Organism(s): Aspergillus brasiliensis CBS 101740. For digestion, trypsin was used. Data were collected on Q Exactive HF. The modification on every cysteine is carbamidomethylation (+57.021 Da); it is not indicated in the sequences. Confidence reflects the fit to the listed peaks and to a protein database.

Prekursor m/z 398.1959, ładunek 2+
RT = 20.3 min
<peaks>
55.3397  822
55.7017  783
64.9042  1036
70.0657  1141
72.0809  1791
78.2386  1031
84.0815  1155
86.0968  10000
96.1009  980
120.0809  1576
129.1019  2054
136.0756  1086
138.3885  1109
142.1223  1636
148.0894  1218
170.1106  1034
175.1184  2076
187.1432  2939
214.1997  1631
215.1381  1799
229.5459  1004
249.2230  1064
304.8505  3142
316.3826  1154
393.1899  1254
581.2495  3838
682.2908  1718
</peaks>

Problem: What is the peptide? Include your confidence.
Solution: LTGMAM(ox)R - 0.95

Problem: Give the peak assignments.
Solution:
Imm-L/I	86.0968
y5	581.2495
a2	187.1432
y1	175.1184
b2	215.1381
y3	393.1899